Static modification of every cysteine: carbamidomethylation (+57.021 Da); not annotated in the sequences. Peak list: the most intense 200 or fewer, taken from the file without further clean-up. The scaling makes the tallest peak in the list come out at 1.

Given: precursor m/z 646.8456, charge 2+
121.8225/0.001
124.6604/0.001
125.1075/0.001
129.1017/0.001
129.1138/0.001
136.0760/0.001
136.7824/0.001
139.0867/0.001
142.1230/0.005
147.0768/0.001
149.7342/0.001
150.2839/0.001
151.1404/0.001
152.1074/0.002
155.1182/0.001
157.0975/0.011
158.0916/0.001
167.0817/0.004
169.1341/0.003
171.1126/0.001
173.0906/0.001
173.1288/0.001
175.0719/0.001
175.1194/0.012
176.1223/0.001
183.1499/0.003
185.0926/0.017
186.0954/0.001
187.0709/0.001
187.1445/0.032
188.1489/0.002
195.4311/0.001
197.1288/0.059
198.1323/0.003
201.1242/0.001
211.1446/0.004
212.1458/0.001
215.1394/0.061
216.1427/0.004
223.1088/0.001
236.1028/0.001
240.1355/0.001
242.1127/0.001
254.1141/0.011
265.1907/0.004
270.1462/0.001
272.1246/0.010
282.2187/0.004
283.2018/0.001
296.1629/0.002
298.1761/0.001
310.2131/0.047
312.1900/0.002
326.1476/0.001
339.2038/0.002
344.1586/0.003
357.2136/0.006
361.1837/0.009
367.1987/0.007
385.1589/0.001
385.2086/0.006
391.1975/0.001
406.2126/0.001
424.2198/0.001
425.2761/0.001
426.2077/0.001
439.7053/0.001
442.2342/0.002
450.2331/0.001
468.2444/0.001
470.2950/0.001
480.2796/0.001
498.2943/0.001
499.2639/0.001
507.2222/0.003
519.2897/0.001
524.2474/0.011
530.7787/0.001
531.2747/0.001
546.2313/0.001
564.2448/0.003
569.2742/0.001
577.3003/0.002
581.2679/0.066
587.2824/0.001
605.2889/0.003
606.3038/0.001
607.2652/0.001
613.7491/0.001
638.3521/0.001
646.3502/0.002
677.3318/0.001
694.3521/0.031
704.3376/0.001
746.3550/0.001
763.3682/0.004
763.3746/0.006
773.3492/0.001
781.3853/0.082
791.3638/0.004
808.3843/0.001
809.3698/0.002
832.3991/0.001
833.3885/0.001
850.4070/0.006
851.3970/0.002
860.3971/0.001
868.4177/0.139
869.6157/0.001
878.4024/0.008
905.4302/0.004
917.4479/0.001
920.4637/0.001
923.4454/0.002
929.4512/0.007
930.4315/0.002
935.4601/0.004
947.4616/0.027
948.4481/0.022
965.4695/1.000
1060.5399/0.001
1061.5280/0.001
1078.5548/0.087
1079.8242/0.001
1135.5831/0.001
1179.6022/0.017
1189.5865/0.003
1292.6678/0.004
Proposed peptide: LTIPSSLGYGER (99%)
Calculated monoisotopic mass: 1291.6772 Da | Explained intensity: 94% | Backbone bonds with an ion: 10 of 11 | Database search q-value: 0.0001 | Observed mass: 1291.677 Da | Order not fixed by the main ion series: G10-E11
Annotation: y9 at 965.4695, y8 at 868.4177, y10 at 1078.5548, y7 at 781.3853, y5 at 581.2679, b2 at 215.1394, b2-18 at 197.1288, b3-18 at 310.2131, a2 at 187.1445, y6 at 694.3521, y9-18 at 947.4616, y9-17 at 948.4481, internal-PS at 185.0926, y11 at 1179.6022, y1 at 175.1194, y4 at 524.2474, internal-PSS-18 at 254.1141, internal-PS-28 at 157.0975, internal-PSS at 272.1246, y3 at 361.1837, y7-18 at 763.3746, internal-IPSS at 385.2086, y8-18 at 850.4070, b2 isotope at 216.1427, internal-IP at 211.1446, internal-PS-18 at 167.0817, b2-18 isotope at 198.1323, internal-IP-28 at 183.1499, y5-17 at 564.2448, y3-17 at 344.1586, y4-17 at 507.2222, y8-17 at 851.3970, a2 isotope at 188.1489, internal-TIP at 312.1900, y6-17 at 677.3318, internal-SL-28 at 173.1288, y10-18 at 1060.5399, internal-IPS at 298.1761, internal-PS isotope at 186.0954, y10-17 at 1061.5280, b4 at 425.2761, internal-GE at 187.0709, y10-18(2+) at 530.7787, y7(2+) at 391.1975, internal-SL at 201.1242, y1-17 at 158.0916, y1 isotope at 176.1223, immonium Y at 136.0760, internal-IP isotope at 212.1458, internal-SS-28 at 147.0768, internal-LG at 171.1126, internal-SS at 175.0719, immonium R at 129.1138

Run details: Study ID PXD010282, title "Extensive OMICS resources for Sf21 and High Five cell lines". The study's record names Spodoptera frugiperda and Trichoplusia ni. Conditions of this sample: strain: High Five; material: cells; extract: tryptic peptides, high pH reversed-phase prefractionated; method: MaxQuant Andromeda peak list, HCD FTMS. Protein digestion was performed with trypsin. Where isotope peaks gave a fragment's charge, it was converted to its singly charged m/z.